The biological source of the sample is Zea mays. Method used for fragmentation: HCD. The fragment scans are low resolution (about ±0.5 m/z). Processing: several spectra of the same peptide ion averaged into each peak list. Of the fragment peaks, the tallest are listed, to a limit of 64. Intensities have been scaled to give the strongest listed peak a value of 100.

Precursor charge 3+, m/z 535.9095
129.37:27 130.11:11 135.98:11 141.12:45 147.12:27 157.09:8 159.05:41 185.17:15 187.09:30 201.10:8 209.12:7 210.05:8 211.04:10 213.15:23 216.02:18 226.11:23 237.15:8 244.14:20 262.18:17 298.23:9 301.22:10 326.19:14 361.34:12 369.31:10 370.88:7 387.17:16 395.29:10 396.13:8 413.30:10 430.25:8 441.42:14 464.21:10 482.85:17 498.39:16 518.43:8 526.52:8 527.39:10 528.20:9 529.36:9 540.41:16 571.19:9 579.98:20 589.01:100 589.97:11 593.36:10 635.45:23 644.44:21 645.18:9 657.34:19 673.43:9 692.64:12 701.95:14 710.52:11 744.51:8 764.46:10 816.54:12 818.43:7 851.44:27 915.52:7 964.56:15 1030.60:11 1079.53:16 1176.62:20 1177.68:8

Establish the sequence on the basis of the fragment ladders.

The precursor is at m/z 535.9095, its charge is 3+, and its neutral mass is 1604.707 Da.

In the y series, reading runs from the C-terminus and begins at water plus a proton (19.018):
y1 147.12: +128.10 = K/Q
y2 262.18: +115.06 = D
y3 361.34: +99.16 = V
y4 498.39: +137.05 = H
y5 635.45: +137.06 = H
y6 764.46: +129.01 = E
y7 851.44: +86.98 = S
y8 964.56: +113.12 = L/I
y9 1079.53: +114.97 = D
y10 1176.62: +97.09 = P
MH+ minus the last y ion: 429.09 = an unread stretch

Reading from the N-terminal end, the b series starts at a proton (1.007):
b ion 187.09: +186.08 = a gap (could be W, or A + D, or E + G, or S + V, in either order)
b ion 301.22: +114.13 = N
b ion 430.25: +129.03 = E
b ion 527.39: +97.14 = P

These singly charged ions give only part of the sequence: <186.08>NEPDLSEHHVD(K/Q). Mass does not tell L from I, so L stands for either.

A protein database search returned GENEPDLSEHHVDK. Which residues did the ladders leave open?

186.08 Da is GE, whose residues add up to 186.064.
The whole peptide comes to 1604.707 Da, against 1604.707 measured.

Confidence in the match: 99%
Fragment assignments:
m/z 589.01: y10++
m/z 159.05: a2
m/z 187.09: b2
m/z 147.12: y1
m/z 851.44: y7
m/z 635.45: y5
m/z 244.14: y2-H2O
m/z 1176.62: y10
m/z 579.98: y10-H2O++
m/z 262.18: y2
m/z 482.85: y8++
m/z 498.39: y4
m/z 1079.53: y9
m/z 540.41: y9++
m/z 964.56: y8
m/z 361.34: y3
m/z 710.52: y12++
m/z 130.11: y1-NH3
m/z 527.39: b5
m/z 369.31: b7-H2O++
m/z 764.46: y6
m/z 301.22: b3
m/z 430.25: b4
m/z 1177.68: y10 isotope